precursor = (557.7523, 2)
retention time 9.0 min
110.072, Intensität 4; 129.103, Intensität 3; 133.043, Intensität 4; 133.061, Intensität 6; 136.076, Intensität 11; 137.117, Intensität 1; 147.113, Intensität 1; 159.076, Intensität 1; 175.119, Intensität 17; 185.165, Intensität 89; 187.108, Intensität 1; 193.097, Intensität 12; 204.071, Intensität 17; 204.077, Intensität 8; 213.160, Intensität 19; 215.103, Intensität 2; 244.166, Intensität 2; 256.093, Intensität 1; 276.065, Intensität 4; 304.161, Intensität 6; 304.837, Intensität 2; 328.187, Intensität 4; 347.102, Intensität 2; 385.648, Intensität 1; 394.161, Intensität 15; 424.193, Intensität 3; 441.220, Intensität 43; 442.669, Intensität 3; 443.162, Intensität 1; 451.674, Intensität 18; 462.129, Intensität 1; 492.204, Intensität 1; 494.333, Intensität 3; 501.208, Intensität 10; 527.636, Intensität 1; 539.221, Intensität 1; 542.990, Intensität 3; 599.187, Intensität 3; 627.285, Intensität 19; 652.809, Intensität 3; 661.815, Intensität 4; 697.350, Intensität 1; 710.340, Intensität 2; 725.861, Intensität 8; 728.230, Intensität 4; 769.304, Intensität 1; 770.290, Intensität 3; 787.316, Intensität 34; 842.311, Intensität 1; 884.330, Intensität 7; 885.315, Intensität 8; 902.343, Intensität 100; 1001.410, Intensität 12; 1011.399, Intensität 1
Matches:
#1 LVDC(+57.02)ADHER [99%]
Elemental formula: C44H71N15O17S | Bonds covered: 7 of 8 | From protein: Small COPII coat GTPase SAR1B (SAR1B, Q9Y6B6) | Residues: 99-107 | Organism: Homo sapiens | Stretches of unproven order: A5-D6
Marked peaks:
110.072, Intensität 4 imm H; 129.103, Intensität 3 none; 133.043, Intensität 4 imm C(cam); 133.061, Intensität 6 none; 136.076, Intensität 11 none; 137.117, Intensität 1 none; 147.113, Intensität 1 none; 159.076, Intensität 1 none; 175.119, Intensität 17 y1; 185.165, Intensität 89 a2; 187.108, Intensität 1 int(VD-CO); 193.097, Intensität 12 none; 204.071, Intensität 17 none; 204.077, Intensität 8 none; 213.160, Intensität 19 b2; 215.103, Intensität 2 int(VD); 244.166, Intensität 2 none; 256.093, Intensität 1 none; 276.065, Intensität 4 int(DC(+57.02)); 304.161, Intensität 6 y2; 304.837, Intensität 2 none; 328.187, Intensität 4 b3; 347.102, Intensität 2 int(DC(+57.02)A); 385.648, Intensität 1 y6-NH3²⁺; 394.161, Intensität 15 y6²⁺; 424.193, Intensität 3 y3-NH3; 441.220, Intensität 43 y3; 442.669, Intensität 3 y7-H2O²⁺; 443.162, Intensität 1 y7-NH3²⁺; 451.674, Intensität 18 y7²⁺; 462.129, Intensität 1 int(DC(+57.02)AD); 492.204, Intensität 1 y8-H2O²⁺; 494.333, Intensität 3 none; 501.208, Intensität 10 y8²⁺; 527.636, Intensität 1 none; 539.221, Intensität 1 y4-NH3; 542.990, Intensität 3 none; 599.187, Intensität 3 none; 627.285, Intensität 19 y5; 652.809, Intensität 3 none; 661.815, Intensität 4 none; 697.350, Intensität 1 none; 710.340, Intensität 2 none; 725.861, Intensität 8 none; 728.230, Intensität 4 none; 769.304, Intensität 1 y6-H2O; 770.290, Intensität 3 y6-NH3; 787.316, Intensität 34 y6; 842.311, Intensität 1 none; 884.330, Intensität 7 y7-H2O; 885.315, Intensität 8 y7-NH3; 902.343, Intensität 100 y7; 1001.410, Intensität 12 y8; 1011.399, Intensität 1 none

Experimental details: Organism(s): Homo sapiens. The sample: strain: HEK293; material: cells; method: SILAC labelling; fraction: 14. Fragmentation by HCD.